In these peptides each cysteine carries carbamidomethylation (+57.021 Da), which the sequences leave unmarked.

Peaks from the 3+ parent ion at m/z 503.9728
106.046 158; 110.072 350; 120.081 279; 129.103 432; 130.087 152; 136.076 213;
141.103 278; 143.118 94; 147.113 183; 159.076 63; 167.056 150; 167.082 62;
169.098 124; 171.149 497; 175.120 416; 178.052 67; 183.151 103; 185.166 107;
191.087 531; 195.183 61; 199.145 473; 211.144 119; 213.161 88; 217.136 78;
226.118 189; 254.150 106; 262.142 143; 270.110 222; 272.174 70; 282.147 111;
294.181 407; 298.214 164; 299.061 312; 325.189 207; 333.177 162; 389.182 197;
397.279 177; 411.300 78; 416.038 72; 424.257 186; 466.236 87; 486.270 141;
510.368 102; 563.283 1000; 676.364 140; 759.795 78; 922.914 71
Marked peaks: 147.11 y1 +K, 294.18 y2 +F, 466.24 y4 +GD, 563.28 y5 +P, 282.15 y5 2+, 676.36 y6 +L, 199.15 b2 +VV, 298.21 b3 +V, 397.28 b4 +V, 510.37 b5 +L, 129.10 y1-H2O, 130.09 y1-NH3, 171.15 a2, 226.12 internal-PGA, 270.11 internal-PGD, 325.19 internal-PGAV, 411.30 internal-VVVL, 120.08 imm. F
Putative peptide: VVVVLPGAVLPGDFK, probability 99%
Molecular formula: C73H120N16O18
Calculated monoisotopic mass: 1508.8967 Da
Explained intensity: 52%
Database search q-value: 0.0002
From protein: Phenylalanine--tRNA ligase beta subunit (pheT, A0ABY3ZAC5)
Position in protein: 98-112
Observed mass: 1508.897 Da
Order not fixed by the main ion series: P6-V9, G12-D13

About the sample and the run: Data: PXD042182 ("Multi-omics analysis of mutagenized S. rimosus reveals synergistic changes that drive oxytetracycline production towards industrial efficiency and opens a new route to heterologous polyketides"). Species: Streptomyces rimosus subsp. rimosus. Sample conditions: material: cells. Protease for the digest: trypsin. Spectrometer: Q Exactive HF. Fragments with a clear isotope pattern were recalculated as singly charged ions.